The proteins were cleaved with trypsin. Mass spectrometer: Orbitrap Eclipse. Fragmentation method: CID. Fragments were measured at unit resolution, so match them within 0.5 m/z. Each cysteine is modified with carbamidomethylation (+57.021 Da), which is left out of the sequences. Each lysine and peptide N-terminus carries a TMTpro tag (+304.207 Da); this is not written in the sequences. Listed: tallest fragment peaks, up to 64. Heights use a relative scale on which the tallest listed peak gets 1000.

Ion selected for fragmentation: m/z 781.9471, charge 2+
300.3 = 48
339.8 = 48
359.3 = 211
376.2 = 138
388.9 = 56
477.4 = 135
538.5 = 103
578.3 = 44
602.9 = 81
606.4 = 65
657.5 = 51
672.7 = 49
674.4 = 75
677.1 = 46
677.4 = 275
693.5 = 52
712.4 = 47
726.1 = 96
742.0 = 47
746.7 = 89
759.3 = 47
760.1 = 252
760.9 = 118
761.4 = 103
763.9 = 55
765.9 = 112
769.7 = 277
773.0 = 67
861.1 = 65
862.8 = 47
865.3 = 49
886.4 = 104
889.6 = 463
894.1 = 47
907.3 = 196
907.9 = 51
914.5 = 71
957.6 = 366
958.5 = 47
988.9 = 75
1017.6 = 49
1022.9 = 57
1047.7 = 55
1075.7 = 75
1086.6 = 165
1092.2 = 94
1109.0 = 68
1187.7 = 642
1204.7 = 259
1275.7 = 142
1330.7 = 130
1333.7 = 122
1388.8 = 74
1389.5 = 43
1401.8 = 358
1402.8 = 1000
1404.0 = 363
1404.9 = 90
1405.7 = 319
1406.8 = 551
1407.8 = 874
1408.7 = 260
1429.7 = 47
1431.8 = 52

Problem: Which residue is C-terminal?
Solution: Arginine, written R.

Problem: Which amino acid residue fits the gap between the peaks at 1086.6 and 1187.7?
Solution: That is a gap of 101.1, so it matches threonine (T) (residue mass 101.0).

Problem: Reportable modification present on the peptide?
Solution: None to report.

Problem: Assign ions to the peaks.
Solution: 359.3 (y3 +ALR) | 674.4 (y5 +WE) | 886.4 (y7 +VL) | 957.6 (y8 +A) | 1086.6 (y9 +E) | 1187.7 (y10 +T) | 376.2 (b1 +A) | 477.4 (b2 +T) | 606.4 (b3 +E) | 677.4 (b4 +A) | 889.6 (b6 +VL) | 1075.7 (b7 +W) | 1204.7 (b8 +E) | 1275.7 (b9 +A) | 1388.8 (b10 +L) | 578.3 (a3) | 1047.7 (a7) | 773.0 (parent-H2O++) | 958.5 (y8 M+1)

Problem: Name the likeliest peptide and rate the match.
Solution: ATEAVLWEALR (confidence 99%)